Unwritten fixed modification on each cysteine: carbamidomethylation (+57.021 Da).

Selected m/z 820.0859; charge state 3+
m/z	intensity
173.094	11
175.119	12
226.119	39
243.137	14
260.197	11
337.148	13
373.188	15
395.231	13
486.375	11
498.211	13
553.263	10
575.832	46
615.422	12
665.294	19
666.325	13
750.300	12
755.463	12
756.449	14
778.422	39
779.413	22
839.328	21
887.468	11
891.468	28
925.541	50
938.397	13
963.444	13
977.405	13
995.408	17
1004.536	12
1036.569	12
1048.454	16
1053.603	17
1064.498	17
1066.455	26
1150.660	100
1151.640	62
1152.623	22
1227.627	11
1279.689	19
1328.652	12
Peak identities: y2 (260.197) | y4 (486.375) | y5 (615.422) | y7 (925.541) | y8 (1053.603) | y9 (1150.660) | y9++ (575.832) | y10 (1279.689) | b2 (173.094) | b8 (839.328) | b9 (938.397) | b10 (995.408) | b11 (1066.455) | y8-NH3 (1036.569) | b10-H2O (977.405) | b11-H2O (1048.454) | int PQ (226.119) | int IE (243.137) | int PQF (373.188) | int PQFYE (665.294)
Best candidate: TADGEFM(+15.99)AVGAIEPQFYELLIK (high)
PTMs: oxidation on M7; Chemical formula: C113H172N24O35S; Precursor error: +9.0 ppm; Explained intensity: 57%; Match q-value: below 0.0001; From protein: Alpha-methylacyl-CoA racemase (AMACR, Q9UHK6); Position in protein: 225-246; Species: Homo sapiens

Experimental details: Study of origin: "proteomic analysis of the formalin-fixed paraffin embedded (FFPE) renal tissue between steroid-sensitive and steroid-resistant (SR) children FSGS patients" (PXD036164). Organism(s): Homo sapiens. Sample conditions: material: kidney biopsy, formalin-fixed paraffin-embedded; clinical group: focal segmental glomerulosclerosis (children). Digestion enzyme: trypsin. These are HCD spectra acquired on Q Exactive HF.